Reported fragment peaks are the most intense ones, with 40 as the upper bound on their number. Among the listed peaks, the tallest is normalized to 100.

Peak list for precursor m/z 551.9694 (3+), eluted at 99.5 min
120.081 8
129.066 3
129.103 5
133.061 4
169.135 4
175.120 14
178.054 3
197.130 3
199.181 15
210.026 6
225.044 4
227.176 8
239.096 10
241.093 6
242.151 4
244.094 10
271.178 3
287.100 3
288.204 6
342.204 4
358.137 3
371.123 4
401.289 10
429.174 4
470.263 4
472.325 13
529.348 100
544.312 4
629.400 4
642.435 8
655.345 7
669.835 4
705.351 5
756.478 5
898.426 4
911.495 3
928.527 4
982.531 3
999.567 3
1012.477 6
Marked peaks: 175.12 y1 +R; 288.20 y2 +I; 401.29 y3 +L; 472.33 y4 +A; 529.35 y5 +G; 642.44 y6 +I; 756.48 y7 +N; 928.53 y9 +GD; 999.57 y10 +A; 227.18 b2 +LL; 342.20 b3 +D; 470.26 b4 +Q; 655.35 b6 +GQ; 898.43 b9 +AGD; 1012.48 b10 +N; 271.18 y2-NH3; 911.50 y9-NH3; 982.53 y10-NH3; 199.18 a2; 129.07 internal AG; 242.15 internal IGA; 244.09 internal DQ; 287.10 internal GDN; 358.14 internal AGDN; 429.17 internal DQGQ
Possible peptides:
  LLDQGQAGDNIGALIR (0.75)
  LLDQGQAGDNIGALLR (0.20)
These differ only by I and L, which have the same mass.
Precursor neutral mass: 1652.886 Da

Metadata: For digestion, trypsin was used. The experiment used Q Exactive as its mass spectrometer.